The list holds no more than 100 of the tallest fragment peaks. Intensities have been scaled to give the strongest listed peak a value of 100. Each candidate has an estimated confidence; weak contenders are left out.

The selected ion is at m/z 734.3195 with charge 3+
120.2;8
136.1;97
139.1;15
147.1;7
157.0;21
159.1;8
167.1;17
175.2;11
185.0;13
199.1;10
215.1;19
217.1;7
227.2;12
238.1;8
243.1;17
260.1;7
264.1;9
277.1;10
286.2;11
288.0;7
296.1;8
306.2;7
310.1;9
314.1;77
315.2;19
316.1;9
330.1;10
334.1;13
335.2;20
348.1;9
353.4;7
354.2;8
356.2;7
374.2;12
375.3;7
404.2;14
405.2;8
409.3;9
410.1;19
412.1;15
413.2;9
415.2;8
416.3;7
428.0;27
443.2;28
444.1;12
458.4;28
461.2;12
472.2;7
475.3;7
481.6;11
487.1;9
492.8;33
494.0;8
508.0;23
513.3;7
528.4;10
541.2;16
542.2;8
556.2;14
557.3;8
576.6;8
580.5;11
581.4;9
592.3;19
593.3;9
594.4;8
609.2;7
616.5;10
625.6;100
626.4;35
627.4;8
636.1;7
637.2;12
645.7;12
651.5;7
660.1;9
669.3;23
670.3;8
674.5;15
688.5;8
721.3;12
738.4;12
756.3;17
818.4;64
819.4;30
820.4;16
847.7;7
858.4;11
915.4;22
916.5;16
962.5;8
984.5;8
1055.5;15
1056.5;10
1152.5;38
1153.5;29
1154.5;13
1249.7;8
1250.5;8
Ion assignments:
* 120.2 = imm(F)
* 167.1 = b2-H3PO4
* 175.2 = y1
* 286.2 = y2-NH3
* 314.1 = b3-H3PO4
* 412.1 = b3
* 443.2 = b4-H3PO4
* 458.4 = y8 2+
* 461.2 = y4
* 492.8 = y9-H3PO4 2+
* 513.3 = a4
* 528.4 = y10-H3PO4 2+
* 541.2 = b4
* 542.2 = b4 iso1
* 556.2 = b5-H3PO4
* 592.3 = y5
* 593.3 = y5 iso1
* 625.6 = y11 2+ or y12-H3PO4 2+
* 669.3 = b6-H3PO4
* 670.3 = b6-H3PO4 iso1
* 674.5 = y12 2+
* 721.3 = y6
* 756.3 = b14-H3PO4 2+ or b7-H3PO4
* 818.4 = y7
* 819.4 = y7 iso1
* 915.4 = y8
* 916.5 = y8 iso1
* 984.5 = y9-H3PO4
* 1055.5 = y10-H3PO4
* 1056.5 = y10-H3PO4 iso1
* 1152.5 = y11-H3PO4
* 1249.7 = y12-H3PO4
Leading candidate: S[Phospho]PFEIISPPAS[Phospho]PPEMTGQR
Chance of being right: 99%
PTMs: phosphorylation on S1 and phosphorylation on S11; Molecular formula: C90H143N23O35P2S; Precursor error: +2.4 ppm; Protein: Microtubule-associated protein 1A (Map1a, Q9QYR6); Order not shown by the fragments: S1-F3, I5-S7, P8-S11, T16-Q18

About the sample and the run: Source organism: Mus musculus. Spectrometer: Orbitrap Fusion Lumos. Expect fragment mass errors of up to 0.5 m/z.